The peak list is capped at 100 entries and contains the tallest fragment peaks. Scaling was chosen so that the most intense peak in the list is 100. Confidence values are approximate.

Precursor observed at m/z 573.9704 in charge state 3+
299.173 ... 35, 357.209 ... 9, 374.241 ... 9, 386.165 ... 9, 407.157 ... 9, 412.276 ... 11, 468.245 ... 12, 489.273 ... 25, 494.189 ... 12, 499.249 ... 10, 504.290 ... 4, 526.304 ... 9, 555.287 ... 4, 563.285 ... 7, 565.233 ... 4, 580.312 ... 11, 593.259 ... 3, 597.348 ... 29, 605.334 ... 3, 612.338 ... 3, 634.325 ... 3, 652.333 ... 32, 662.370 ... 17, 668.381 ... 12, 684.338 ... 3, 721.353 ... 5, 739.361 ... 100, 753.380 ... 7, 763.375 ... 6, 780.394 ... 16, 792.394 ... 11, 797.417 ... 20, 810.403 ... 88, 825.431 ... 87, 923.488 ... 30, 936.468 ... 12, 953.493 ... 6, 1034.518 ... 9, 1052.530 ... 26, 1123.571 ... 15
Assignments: 374.241 [y3 +QVK]; 489.273 [y4 +D]; 652.333 [y5 +Y]; 739.361 [y6 +S]; 810.403 [y7 +A]; 923.488 [y8 +L]; 1052.530 [y9 +E]; 1123.571 [y10 +A]; 299.173 [b3 +NAI]; 526.304 [b5 +IN]; 668.381 [b7 +AA]; 797.417 [b8 +E]; 634.325 [y5-H2O]; 721.353 [y6-H2O]; 792.394 [y7-H2O]; 1034.518 [y9-H2O]; 580.312 [b6-NH3]; 780.394 [b8-NH3]; 407.157 [int YDQ]; 494.189 [int SYDQ]
Sequence: NAIINAAELASYDQVK
Confidence in the match: very strong
Precursor error: +3.2 ppm
Protein match: Mitochondrial uncoupling protein 1 (PUMP1, O81845)
Organism: Arabidopsis thaliana
Neutral mass: 1718.889 Da
Order taken from the database: N1-I3, I4-N5, Q14-K16

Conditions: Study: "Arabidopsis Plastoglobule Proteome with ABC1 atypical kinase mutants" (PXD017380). Sample organism: Arabidopsis thaliana. Peptides were generated by digestion with trypsin. These spectra were measured on Q Exactive.